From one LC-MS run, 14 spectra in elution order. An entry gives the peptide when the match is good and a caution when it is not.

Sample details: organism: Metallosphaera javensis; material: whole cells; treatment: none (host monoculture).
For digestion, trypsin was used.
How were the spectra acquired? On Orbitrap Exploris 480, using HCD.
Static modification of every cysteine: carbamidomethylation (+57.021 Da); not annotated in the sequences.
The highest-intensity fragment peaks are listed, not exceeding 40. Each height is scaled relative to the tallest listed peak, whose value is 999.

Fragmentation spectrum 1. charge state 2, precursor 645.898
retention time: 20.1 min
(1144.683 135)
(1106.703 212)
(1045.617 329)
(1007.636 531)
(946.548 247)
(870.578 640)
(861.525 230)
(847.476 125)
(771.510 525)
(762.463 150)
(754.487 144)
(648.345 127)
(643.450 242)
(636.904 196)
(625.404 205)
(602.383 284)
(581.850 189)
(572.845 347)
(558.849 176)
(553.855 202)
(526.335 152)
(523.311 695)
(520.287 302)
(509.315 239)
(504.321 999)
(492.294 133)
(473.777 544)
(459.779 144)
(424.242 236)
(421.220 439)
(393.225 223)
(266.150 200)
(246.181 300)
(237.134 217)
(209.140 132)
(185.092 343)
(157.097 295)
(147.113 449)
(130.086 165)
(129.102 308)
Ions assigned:
| m/z | ion |
|---|---|
| 129.10 | y1-H2O |
| 130.09 | y1-NH3 |
| 147.11 | y1 |
| 157.10 | a2 |
| 185.09 | b2 |
| 209.14 | int(VH-CO) |
| 237.13 | int(VH) |
| 246.18 | y2 |
| 266.15 | b3-H2O |
| 393.23 | a4 |
| 421.22 | b4 |
| 424.24 | b8 2+ |
| 473.78 | b9 2+ |
| 492.29 | a5 |
| 504.32 | y9 2+ |
| 520.29 | b5 |
| 523.31 | b10 2+ |
| 553.86 | y10 2+ |
| 572.85 | b11 2+ |
| 602.38 | y11 2+ |
| 643.45 | y6 |
| 648.35 | b6 |
| 754.49 | y7-NH3 |
| 771.51 | y7 |
| 847.48 | b8 |
| 870.58 | y8 |
| 946.55 | b9 |
| 1007.64 | y9 |
| 1045.62 | b10 |
| 1106.70 | y10 |
| 1144.68 | b11 |
Top hit: SPVHVQGK[+14.0157]VVVK 90%
Cleavages seen: 10 of 11; Observed mass: 1289.781 Da

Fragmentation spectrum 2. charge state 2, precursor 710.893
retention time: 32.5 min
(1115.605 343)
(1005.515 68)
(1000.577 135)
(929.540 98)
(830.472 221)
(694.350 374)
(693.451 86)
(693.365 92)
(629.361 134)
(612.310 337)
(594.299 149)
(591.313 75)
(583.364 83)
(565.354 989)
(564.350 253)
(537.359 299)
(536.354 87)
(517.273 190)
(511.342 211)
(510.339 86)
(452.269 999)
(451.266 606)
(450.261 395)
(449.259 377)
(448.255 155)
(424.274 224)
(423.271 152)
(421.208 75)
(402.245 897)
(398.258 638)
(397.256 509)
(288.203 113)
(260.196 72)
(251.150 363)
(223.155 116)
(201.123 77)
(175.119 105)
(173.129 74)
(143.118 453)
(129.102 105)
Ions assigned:
| m/z | ion |
|---|---|
| 175.12 | y1 |
| 288.20 | y2 |
| 421.21 | b3 |
| 591.31 | b5 |
| 629.36 | y11 2+ |
| 830.47 | y7 |
| 929.54 | y8 |
| 1000.58 | y9 |
| 1115.61 | y10 |
Top hit: YK[+14.0157]DAVTIQAEIR 40% or none of these 60%
Observed mass: 1419.771 Da

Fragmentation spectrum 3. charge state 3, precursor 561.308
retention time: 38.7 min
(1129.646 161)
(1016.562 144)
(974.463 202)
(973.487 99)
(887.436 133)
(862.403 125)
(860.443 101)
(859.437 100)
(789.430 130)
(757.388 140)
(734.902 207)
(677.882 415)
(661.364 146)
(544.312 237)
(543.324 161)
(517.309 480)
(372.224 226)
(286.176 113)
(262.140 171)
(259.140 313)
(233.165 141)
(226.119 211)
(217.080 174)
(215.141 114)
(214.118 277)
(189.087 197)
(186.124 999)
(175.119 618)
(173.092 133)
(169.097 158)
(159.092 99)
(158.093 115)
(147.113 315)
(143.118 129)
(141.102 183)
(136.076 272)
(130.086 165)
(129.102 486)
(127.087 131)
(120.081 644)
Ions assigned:
| m/z | ion |
|---|---|
| 129.10 | y1-H2O |
| 130.09 | y1-NH3 |
| 147.11 | y1 |
| 186.12 | a2 |
| 214.12 | b2 |
| 262.14 | y2 |
| 677.88 | y12 2+ |
| 734.90 | y13 2+ |
| 1016.56 | y9 |
| 1129.65 | y10 |
Top hit: NVNPQLAEK[+14.0157]AVELDK 20% or NVNPQLAEKAVE[+14.0157]LDK 5% or NVNPQLAE[+14.0157]KAVELDK 5% or none of these 70%
The peaks do not settle the modification site.
Observed mass: 1680.902 Da

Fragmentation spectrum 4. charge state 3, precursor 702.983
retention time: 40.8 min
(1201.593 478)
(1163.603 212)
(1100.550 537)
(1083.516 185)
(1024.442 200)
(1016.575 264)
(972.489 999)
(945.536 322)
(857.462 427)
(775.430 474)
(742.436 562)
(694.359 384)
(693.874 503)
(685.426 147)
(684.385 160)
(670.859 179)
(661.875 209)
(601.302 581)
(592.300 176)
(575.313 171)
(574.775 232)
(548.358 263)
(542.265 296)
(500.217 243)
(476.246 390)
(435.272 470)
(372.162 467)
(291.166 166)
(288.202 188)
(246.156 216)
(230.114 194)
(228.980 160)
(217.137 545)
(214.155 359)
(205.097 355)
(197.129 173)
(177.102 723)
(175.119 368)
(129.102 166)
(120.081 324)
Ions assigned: no ion series assigned
Top hit: no peptide assigned
Observed mass: 2105.927 Da

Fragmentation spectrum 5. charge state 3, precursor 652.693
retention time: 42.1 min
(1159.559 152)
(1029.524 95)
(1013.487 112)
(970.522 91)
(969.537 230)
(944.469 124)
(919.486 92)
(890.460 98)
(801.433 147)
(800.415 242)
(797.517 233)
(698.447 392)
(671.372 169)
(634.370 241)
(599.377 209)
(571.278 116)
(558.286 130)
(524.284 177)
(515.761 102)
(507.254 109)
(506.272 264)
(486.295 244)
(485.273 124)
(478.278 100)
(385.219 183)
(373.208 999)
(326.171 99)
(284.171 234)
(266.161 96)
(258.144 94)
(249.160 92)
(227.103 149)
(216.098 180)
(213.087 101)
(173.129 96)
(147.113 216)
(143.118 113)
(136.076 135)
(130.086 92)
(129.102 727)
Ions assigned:
| m/z | ion |
|---|---|
| 129.10 | y1-H2O |
| 130.09 | y1-NH3 |
| 147.11 | y1 |
| 216.10 | b2 |
| 227.10 | int(PE) |
| 258.14 | y2-H2O |
| 373.21 | y3 |
| 486.30 | y4 |
| 507.25 | b10-H2O 2+ |
| 558.29 | b5 |
| 571.28 | b11-H2O 2+ |
| 599.38 | y5 |
| 671.37 | b6 |
| 698.45 | y6 |
| 797.52 | y7 |
| 800.42 | b7 |
| 944.47 | b9 |
| 1013.49 | b10-H2O |
| 1159.56 | b11 |
Top hit: NTEK[+14.0157]ALESGSQVVLLPEK 65% or NTE[+14.0157]KALESGSQVVLLPEK 20%
The peaks do not settle the modification site.
Observed mass: 1955.057 Da

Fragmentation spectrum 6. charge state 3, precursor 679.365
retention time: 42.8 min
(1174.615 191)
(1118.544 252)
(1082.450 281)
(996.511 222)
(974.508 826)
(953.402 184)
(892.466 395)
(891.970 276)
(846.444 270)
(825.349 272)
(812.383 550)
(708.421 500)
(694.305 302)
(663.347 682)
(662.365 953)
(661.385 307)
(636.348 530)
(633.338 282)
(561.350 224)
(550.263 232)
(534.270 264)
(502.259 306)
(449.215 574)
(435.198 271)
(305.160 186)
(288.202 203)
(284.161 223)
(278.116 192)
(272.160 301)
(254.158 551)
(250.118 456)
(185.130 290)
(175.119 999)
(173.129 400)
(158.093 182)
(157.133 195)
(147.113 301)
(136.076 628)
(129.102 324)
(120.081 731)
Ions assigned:
| m/z | ion |
|---|---|
| 120.08 | imm. F |
| 129.10 | y1-H2O |
| 147.11 | y1 |
| 254.16 | b2 |
| 561.35 | b5 |
| 708.42 | b6 |
| 891.97 | y15 2+ |
| 892.47 | y15 2+ iso1 |
| 1118.54 | y9 |
Top hit: PRPPIFPLEEGEERELK 80% or none of these 20%
Observed mass: 2035.073 Da

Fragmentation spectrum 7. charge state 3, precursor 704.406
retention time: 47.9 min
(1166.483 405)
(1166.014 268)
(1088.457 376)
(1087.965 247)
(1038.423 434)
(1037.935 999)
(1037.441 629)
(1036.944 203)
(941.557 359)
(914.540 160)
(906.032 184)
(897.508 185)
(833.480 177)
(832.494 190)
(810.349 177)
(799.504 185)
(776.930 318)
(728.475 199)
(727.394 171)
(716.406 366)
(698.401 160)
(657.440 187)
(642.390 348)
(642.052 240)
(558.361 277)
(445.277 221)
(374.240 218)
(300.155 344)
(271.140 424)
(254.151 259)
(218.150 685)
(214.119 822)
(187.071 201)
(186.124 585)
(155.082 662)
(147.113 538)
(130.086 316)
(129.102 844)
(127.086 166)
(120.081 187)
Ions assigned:
| m/z | ion |
|---|---|
| 120.08 | imm. F |
| 127.09 | int(PG-CO) |
| 129.10 | y1-H2O |
| 130.09 | y1-NH3 |
| 147.11 | y1 |
| 155.08 | int(PG) |
| 187.07 | b2 |
| 218.15 | y2 |
| 300.16 | b3 |
| 374.24 | y4 |
| 445.28 | y5 |
| 558.36 | y6 |
| 642.05 | y19 3+ |
| 642.39 | y19 3+ iso1 |
| 698.40 | prec-NH3 3+ |
| 716.41 | b6 |
| 727.39 | b14 2+ |
| 776.93 | b15 2+ |
| 799.50 | y9 |
| 832.49 | y17 2+ |
| 897.51 | b18 2+ |
| 906.03 | y18 2+ |
| 914.54 | y10 |
| 941.56 | b8 |
Top hit: AN[+0.9840]LFIRPKPGTDAAVLAGVAK isolated at M+1 90%
Cleavages seen: 14 of 20; Observed mass: 2110.196 Da (M+1 peak)

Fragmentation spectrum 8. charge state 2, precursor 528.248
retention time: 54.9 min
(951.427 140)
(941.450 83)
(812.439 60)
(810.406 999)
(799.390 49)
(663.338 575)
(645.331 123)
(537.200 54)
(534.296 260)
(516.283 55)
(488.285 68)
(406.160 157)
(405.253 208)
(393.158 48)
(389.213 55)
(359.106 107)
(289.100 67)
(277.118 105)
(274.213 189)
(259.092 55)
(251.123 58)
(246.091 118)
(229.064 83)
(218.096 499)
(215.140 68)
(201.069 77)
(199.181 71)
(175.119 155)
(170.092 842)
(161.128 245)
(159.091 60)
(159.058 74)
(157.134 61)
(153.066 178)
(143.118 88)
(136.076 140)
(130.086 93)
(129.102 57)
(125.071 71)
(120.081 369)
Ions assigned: no ion series assigned
Top hit: none found
Observed mass: 1054.481 Da

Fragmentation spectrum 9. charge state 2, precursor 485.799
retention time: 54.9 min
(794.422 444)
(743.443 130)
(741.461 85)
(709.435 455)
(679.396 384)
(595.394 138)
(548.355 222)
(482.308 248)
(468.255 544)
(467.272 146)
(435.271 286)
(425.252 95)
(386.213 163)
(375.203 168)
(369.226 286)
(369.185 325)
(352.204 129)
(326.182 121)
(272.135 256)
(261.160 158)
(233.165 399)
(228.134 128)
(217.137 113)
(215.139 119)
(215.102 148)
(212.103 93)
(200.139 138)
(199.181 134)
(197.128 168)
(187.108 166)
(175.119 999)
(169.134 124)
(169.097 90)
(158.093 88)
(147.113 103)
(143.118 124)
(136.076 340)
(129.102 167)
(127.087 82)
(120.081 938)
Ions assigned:
| m/z | ion |
|---|---|
| 120.08 | imm. F |
| 158.09 | y1-NH3 |
| 175.12 | y1 |
| 200.14 | int(LN-CO) |
| 228.13 | int(LN) |
| 233.17 | a2 |
| 261.16 | b2 |
| 369.23 | y3 |
| 375.20 | b3 |
| 482.31 | y4 |
| 595.39 | y5 |
| 709.44 | y6 |
Top hit: FLNLLPPR isolated at M+1 99%
Cleavages seen: 5 of 7; Observed mass: 969.583 Da (M+1 peak)

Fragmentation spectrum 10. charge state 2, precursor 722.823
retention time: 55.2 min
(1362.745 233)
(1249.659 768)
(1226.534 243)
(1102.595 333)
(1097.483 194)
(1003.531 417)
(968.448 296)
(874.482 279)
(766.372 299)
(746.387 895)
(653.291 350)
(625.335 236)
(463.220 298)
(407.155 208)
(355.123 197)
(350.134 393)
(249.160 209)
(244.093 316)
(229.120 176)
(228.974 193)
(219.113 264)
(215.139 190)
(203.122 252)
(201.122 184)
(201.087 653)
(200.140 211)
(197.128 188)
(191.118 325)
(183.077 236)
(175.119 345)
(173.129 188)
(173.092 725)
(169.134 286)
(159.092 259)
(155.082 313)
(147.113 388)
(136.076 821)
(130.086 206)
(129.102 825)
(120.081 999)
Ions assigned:
| m/z | ion |
|---|---|
| 120.08 | imm. F |
| 136.08 | imm. Y |
| 159.09 | imm. W |
| 175.12 | y1 |
| 191.12 | a2 |
| 219.11 | b2 |
| 350.13 | int(EYG) |
| 653.29 | y5 |
| 766.37 | y6 |
| 968.45 | y7 |
| 1097.48 | y8 |
| 1226.53 | y9 |
Top hit: FAEEW[+15.9949]IEEYGR 90%
Cleavages seen: 6 of 10; Observed mass: 1443.631 Da

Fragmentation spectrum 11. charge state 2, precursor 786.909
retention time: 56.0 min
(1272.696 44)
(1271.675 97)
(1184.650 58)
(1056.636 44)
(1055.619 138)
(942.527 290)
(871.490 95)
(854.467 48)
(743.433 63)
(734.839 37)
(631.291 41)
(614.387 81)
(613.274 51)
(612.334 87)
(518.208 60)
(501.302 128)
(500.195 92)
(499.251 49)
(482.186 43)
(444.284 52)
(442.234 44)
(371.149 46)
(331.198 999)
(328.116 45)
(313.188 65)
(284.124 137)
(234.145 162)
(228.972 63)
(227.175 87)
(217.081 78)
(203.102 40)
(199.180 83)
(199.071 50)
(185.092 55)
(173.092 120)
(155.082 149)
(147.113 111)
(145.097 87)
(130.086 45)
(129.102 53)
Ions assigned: no ion series assigned
Top hit: unassigned
Observed mass: 1571.803 Da

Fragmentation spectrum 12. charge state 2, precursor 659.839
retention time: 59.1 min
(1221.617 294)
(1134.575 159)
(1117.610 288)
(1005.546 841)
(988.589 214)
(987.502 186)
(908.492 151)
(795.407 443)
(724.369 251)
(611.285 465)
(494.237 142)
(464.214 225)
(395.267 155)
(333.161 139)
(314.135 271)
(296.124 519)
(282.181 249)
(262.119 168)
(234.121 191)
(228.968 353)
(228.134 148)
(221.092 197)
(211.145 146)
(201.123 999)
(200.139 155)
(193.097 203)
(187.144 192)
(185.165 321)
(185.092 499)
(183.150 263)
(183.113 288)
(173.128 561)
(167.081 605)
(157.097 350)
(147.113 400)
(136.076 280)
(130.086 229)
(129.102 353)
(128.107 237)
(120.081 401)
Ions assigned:
| m/z | ion |
|---|---|
| 120.08 | imm. F |
| 129.10 | y1-H2O |
| 130.09 | y1-NH3 |
| 147.11 | y1 |
| 157.10 | a2 |
| 167.08 | b2-H2O |
| 183.15 | int(PI-CO) |
| 185.09 | b2 |
| 211.15 | int(PI) |
| 282.18 | int(PIA) |
| 296.12 | b3-H2O |
| 314.14 | b3 |
| 395.27 | int(PIAI) |
| 464.21 | y4 |
| 611.29 | y5 |
| 724.37 | y6 |
| 795.41 | y7 |
| 908.49 | y8 |
| 1005.55 | y9 |
| 1134.58 | y10 |
| 1221.62 | y11 |
Top hit: PSEPIAIFMADK 99%
Cleavages seen: 9 of 11; Observed mass: 1317.663 Da

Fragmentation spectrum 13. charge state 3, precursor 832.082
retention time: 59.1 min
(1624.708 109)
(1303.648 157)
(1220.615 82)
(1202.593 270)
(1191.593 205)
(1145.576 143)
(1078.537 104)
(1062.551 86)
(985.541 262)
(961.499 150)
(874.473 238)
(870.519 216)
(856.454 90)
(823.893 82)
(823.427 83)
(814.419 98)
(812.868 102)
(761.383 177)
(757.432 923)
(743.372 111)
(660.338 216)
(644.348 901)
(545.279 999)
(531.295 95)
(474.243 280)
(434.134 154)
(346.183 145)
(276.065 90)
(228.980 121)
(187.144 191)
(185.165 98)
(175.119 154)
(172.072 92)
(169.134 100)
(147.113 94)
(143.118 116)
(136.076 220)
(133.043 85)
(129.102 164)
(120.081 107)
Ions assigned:
| m/z | ion |
|---|---|
| 133.04 | imm. C(cam) |
| 172.07 | int(NG) |
| 175.12 | y1 |
| 276.07 | int(CD) |
| 346.18 | y3 |
| 434.13 | int(TGCD) |
| 474.24 | y4 |
| 531.30 | b5 |
| 545.28 | y5 |
| 644.35 | y6 |
| 660.34 | b6 |
| 743.37 | b7-H2O |
| 757.43 | y7 |
| 761.38 | b7 |
| 812.87 | b15 2+ |
| 856.45 | b8-H2O |
| 870.52 | y8 |
| 874.47 | b8 |
| 961.50 | b9 |
| 985.54 | y9 |
| 1062.55 | b10 |
| 1145.58 | y10 |
| 1191.59 | b11 |
| 1202.59 | y11 |
| 1303.65 | y12 |
| 1624.71 | b15 |
Top hit: GK[+14.0157]SMLETLSTETGCDILVAQNGR 80% or none of these 20%
Observed mass: 2493.224 Da

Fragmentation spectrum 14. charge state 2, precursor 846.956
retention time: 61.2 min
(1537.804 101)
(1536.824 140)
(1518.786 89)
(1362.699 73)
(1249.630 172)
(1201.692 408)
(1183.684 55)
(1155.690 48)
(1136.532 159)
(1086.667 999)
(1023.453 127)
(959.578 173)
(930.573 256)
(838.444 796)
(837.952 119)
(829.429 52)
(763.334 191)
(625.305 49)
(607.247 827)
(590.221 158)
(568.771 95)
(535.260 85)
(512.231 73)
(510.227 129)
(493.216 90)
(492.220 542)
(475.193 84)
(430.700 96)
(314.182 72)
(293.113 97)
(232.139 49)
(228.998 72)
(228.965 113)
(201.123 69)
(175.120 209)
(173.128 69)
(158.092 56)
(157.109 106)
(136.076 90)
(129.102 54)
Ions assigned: no ion series assigned
Top hit: no peptide assigned
Observed mass: 1691.897 Da